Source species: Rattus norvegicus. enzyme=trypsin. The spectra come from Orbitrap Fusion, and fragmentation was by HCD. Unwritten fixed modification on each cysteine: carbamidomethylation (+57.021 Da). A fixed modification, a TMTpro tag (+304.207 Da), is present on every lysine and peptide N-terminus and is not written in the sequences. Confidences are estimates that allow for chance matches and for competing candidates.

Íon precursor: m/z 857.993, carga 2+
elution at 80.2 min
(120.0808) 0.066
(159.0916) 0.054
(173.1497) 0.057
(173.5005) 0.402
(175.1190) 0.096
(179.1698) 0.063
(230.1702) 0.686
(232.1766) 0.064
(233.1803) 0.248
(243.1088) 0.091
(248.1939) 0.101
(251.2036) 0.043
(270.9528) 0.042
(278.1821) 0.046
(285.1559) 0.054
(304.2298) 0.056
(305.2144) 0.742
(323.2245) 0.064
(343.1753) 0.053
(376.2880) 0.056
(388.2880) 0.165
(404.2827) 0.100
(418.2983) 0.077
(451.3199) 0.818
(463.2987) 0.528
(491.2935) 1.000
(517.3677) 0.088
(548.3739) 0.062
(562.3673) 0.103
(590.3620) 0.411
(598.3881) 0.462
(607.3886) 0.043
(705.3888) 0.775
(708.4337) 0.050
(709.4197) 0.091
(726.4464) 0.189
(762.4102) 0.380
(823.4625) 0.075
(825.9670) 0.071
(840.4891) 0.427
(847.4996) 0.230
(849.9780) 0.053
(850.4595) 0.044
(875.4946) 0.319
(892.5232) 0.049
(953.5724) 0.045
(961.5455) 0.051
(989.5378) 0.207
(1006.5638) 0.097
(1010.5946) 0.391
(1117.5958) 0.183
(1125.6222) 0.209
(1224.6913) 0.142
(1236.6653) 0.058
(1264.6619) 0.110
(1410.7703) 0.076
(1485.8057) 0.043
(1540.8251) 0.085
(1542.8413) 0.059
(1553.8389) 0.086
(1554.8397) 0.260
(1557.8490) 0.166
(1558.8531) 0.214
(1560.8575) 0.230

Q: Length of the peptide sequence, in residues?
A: The peptide has 9 residues.

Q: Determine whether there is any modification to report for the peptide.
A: Negative.

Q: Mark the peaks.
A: immonium F = 120.0808, immonium W = 159.0916, int NQ = 243.1088, int GIN = 285.1559, whole tag = 305.2144, y1 = 451.3199, a1 = 463.2987, b1 = 491.2935, a2 = 562.3673, b2 = 590.3620, y2 = 598.3881, b3 = 705.3888, y3-H2O = 708.4337, y3-NH3 = 709.4197, y3 = 726.4464, b4 = 762.4102, y4-NH3 = 823.4625, y4 = 840.4891, a5 = 847.4996, b5 = 875.4946, y5 = 953.5724, a6 = 961.5455, b6 = 989.5378, y6 = 1010.5946, b7 = 1117.5958, y7 = 1125.6222, y8 = 1224.6913, a8 = 1236.6653, b8 = 1264.6619

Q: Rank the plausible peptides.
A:
- WVDGINQFK: 0.99

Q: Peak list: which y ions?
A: y1, y2, y3, y4, y5, y6, y7 and y8.